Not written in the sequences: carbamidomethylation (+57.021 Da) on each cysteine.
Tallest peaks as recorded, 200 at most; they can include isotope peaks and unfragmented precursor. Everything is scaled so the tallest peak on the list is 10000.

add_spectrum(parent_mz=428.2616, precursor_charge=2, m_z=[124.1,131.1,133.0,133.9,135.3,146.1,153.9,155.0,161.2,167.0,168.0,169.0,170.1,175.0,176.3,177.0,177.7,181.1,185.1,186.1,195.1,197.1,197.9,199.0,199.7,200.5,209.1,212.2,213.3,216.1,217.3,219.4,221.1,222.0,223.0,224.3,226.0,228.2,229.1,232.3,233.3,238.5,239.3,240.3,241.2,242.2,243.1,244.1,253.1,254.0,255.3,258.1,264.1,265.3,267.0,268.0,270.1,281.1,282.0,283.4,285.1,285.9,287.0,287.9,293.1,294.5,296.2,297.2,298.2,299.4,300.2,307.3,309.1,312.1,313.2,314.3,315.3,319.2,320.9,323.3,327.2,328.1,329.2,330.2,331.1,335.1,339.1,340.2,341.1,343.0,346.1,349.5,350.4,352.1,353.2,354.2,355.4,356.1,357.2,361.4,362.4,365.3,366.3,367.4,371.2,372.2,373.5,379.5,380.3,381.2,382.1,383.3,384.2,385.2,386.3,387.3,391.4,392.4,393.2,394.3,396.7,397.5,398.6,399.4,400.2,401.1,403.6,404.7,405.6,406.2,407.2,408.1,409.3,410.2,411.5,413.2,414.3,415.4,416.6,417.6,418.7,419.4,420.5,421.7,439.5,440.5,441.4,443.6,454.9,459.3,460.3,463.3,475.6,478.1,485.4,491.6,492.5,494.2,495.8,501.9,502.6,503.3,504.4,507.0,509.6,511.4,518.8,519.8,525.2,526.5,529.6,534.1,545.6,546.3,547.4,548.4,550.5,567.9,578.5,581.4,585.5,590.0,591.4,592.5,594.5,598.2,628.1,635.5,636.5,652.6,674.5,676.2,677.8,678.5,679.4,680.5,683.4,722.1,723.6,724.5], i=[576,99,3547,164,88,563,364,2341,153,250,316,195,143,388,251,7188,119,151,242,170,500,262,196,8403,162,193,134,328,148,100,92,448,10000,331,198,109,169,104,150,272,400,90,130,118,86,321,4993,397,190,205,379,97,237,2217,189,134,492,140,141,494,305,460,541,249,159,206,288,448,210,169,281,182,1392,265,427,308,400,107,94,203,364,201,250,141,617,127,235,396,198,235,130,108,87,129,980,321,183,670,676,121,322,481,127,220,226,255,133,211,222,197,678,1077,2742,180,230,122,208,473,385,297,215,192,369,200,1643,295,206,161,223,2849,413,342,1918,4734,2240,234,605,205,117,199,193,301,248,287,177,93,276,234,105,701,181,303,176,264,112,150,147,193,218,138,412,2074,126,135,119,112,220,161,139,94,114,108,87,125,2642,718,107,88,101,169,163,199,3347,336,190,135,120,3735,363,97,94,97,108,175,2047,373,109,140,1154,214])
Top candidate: not identified
Measured neutral mass: 854.509 Da

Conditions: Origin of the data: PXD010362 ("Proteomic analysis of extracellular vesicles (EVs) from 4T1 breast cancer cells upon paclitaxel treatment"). The sample originates from Mus musculus. Sample details: strain: 4T1; material: extracellular vesicles; treatment: vehicle (cremophor); time: 72 h; medium: EV-depleted medium with 5% FBS. Analysis was carried out on LTQ Orbitrap Elite. Low-resolution MS/MS; allow 0.5 m/z on fragment masses.